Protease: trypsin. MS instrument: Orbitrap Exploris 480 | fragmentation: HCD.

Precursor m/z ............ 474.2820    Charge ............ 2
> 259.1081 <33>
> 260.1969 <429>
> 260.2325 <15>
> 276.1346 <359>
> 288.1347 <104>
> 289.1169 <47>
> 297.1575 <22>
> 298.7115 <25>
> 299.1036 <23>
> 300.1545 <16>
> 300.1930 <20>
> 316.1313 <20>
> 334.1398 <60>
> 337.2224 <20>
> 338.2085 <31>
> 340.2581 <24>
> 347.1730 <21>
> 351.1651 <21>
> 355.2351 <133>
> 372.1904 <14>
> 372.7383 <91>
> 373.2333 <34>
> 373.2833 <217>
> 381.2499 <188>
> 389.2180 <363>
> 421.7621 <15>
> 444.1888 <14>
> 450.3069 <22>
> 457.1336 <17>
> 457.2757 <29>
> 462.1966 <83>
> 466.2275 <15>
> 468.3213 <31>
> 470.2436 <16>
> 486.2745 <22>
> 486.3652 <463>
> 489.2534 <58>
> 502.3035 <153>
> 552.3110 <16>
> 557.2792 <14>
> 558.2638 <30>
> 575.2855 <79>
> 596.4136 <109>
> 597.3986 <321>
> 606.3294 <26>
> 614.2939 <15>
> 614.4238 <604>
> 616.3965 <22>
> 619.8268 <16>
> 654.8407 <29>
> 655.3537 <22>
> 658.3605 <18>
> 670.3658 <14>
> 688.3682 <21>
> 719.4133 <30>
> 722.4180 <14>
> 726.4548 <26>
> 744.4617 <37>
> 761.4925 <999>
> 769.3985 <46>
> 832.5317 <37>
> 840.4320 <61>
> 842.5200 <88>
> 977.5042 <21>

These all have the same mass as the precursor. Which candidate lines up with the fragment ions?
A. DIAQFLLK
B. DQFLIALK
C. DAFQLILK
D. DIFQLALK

The answer is C, DAFQLILK. Matched b and y ions by option: 6 for A, 3 for B, 11 for C and 3 for D.

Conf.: near certain
Annotated peaks: y2 260.1969; internal FQ 276.1346; b3-H2O 316.1313; b3 334.1398; internal LIL 340.2581; internal AFQ 347.1730; internal QLI 355.2351; y6-NH3++ 372.7383; y3 373.2833; y6++ 381.2499; internal FQL 389.2180; b4-H2O 444.1888; b4 462.1966; internal QLIL 468.3213; y4 486.3652; internal FQLI 502.3035; b5 575.2855; y5-NH3 597.3986; y5 614.4238; b6 688.3682; y6-NH3 744.4617; y6 761.4925; y7 832.5317